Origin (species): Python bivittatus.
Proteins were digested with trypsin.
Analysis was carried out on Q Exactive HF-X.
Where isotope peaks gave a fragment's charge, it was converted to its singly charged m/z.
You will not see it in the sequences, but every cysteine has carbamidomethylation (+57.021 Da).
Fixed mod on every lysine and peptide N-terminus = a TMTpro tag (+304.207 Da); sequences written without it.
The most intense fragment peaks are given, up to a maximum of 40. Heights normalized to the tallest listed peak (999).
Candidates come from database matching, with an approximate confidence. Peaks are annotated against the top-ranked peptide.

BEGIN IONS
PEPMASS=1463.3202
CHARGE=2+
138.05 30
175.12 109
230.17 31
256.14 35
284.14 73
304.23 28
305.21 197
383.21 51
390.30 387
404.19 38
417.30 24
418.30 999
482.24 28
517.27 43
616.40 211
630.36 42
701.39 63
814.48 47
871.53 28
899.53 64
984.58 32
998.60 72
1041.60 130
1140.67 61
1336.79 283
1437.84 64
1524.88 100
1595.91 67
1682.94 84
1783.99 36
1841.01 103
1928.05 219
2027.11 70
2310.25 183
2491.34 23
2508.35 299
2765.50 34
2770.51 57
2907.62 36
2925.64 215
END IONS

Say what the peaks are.
175.12 (y1 +R), 404.19 (y3 +ND), 517.27 (y4 +I), 630.36 (y5 +L), 701.39 (y6 +A), 814.48 (y7 +I), 984.58 (y9 +GI), 1041.60 (y10 +G), 1140.67 (y11 +V), 1336.79 (y13 +PV), 1437.84 (y14 +T), 1524.88 (y15 +S), 1595.91 (y16 +A), 1682.94 (y17 +S), 1783.99 (y18 +T), 1841.01 (y19 +G), 1928.05 (y20 +S), 2027.11 (y21 +V), 2310.25 (y23 +PW), 2508.35 (y25 +PT), 418.30 (b1 +I), 616.40 (b3 +PT), 899.53 (b5 +PW), 998.60 (b6 +V), 2491.34 (y25-NH3), 390.30 (a1), 871.53 (a5), 2925.64 (precursor), 256.14 (PW-CO internal), 284.14 (PW internal), 383.21 (PWV internal), 482.24 (PTPW internal), 305.21 (tag ion)

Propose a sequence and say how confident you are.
{"IPTPWVSGTSASTPVVGGIIALINDR": 0.99}